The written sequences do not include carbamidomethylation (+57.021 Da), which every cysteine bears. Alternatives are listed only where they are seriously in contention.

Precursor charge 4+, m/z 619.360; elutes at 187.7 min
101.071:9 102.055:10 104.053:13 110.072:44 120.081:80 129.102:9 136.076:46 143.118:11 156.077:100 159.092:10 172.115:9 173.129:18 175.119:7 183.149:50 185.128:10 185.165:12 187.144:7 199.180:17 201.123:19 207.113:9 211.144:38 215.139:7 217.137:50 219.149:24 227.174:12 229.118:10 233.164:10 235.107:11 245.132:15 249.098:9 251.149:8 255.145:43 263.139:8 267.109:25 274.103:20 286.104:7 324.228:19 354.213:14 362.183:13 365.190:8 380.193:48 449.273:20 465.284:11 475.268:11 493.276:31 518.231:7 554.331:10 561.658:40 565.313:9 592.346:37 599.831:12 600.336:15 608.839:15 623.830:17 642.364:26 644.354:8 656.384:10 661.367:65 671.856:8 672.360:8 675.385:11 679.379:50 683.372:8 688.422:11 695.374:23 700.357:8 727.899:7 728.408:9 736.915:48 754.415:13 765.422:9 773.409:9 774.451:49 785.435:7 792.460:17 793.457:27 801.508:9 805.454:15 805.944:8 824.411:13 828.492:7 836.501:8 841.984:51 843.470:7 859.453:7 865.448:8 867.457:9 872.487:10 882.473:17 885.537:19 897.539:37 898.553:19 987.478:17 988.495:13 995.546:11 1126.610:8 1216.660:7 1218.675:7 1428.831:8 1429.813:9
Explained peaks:
  156.077 y1
  661.367 b6-H2O
  841.984 y15++
  183.149 internal IP-CO
  679.379 b6
  774.451 b7-H2O
  380.193 b3
  736.915 y13++
  110.072 immonium H
  255.145 y2
  561.658 y15+++
  211.144 internal IP
  592.346 b5
  493.276 b4
  793.457 y14++
  267.109 b2
  324.228 internal IPL
  201.123 internal SI
  173.129 internal SI-CO
  792.460 b7
  882.473 y8
  623.830 y11++
  199.180 internal LL-CO
  354.213 y3
  754.415 y7
  362.183 b3-H2O
  227.174 internal LL
  995.546 y9
  465.284 a4
  475.268 b4-H2O
  102.055 a1
  554.331 y5
  249.098 b2-H2O
  728.408 y13-NH3++
  101.071 immonium Q
  672.360 y12-NH3++ M+1
  865.448 y8-NH3
  365.190 internal INH
  671.856 y12-NH3++
  683.372 y6
  251.149 internal HL
Sequence: EHLLVSIPLLINHLQAESIVVH
Est. probability: 99%
Other candidates: nothing close
Modified residues: none
Formula: C114H188N30O31
Monoisotopic mass: 2473.4057 Da
Intensity explained: 56%
Taxon: Homo sapiens
Neutral mass: 2473.411 Da
Order taken from the database: E1-H2, N12-H13, S18-I19

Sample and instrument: The sample material stems from Homo sapiens. Sample details: material: prostate tissue, FFPE radical prostatectomy; extract: whole cell protein extract, FASP digest; method: super-SILAC spike-in, SAX fractionation, Q Exactive. The method of fragmentation was HCD.